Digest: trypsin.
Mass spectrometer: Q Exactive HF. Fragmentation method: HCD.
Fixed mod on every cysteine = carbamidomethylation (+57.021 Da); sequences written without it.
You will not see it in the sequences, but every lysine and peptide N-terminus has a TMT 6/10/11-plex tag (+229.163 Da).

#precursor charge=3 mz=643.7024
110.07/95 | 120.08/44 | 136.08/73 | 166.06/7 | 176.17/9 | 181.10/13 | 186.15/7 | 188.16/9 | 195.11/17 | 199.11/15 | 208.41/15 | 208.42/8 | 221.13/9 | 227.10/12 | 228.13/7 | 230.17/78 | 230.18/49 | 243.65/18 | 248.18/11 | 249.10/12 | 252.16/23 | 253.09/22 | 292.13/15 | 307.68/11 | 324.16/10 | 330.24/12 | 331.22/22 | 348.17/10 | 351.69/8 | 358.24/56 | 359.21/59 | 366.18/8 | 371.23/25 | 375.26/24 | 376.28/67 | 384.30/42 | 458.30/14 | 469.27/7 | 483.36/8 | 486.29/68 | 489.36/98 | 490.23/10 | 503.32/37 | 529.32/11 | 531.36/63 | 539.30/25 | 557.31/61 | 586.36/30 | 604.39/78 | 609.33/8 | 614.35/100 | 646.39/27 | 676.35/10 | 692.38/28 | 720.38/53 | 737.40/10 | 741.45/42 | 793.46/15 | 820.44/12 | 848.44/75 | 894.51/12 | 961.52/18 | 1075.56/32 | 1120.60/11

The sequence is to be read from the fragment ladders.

Precursor: m/z 643.7024; charge: 3+; neutral mass: 1928.085 Da.

We read the y series from the C-terminus, starting from water plus a proton (19.018):
y1 376.28: +357.26 = K(+229.16)
y2 489.36: +113.08 = L/I
y3 604.39: +115.03 = D
y4 741.45: +137.06 = H
From the last y ion up to MH+: 1187.64 = residues left unassigned

b ions: N-terminus first, starting mass one proton (1.007):
b1 359.21: +358.20 = E with the terminal +229.16
b3 557.31: +198.10 = a mass that would fit P + T
b4 720.38: +163.07 = Y
b5 848.44: +128.06 = Q
b6 961.52: +113.08 = L/I
b7 1075.56: +114.04 = N

Joining the ladders at b 1075.56 and y 741.45: 113.09 = L/I

Reading, N- to C-terminus: E[gap 198.10]YQLNLHDLK (unresolved stretches are given as masses). Any L could be I.

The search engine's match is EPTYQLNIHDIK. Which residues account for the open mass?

198.10 Da is PT, whose residues add up to 198.100.
Calculated mass 1928.077 Da; observed 1928.085 Da.

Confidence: secure, 99%
Identified fragments: 110.07 [immonium H], 136.08 [immonium Y], 181.10 [int(PT-H2O)], 199.11 [int(PT)], 228.13 [int(LN)], 230.17 [whole tag], 253.09 [int(HD)], 292.13 [int(YQ)], 331.22 [a1], 359.21 [b1], 366.18 [int(IHD)], 371.23 [y4^2+], 376.28 [y1], 489.36 [y2], 490.23 [int(PTYQ)], 529.32 [a3], 539.30 [b3-H2O], 557.31 [b3], 604.39 [y3], 692.38 [a4], 720.38 [b4], 741.45 [y4], 820.44 [a5], 848.44 [b5], 961.52 [b6], 1075.56 [b7]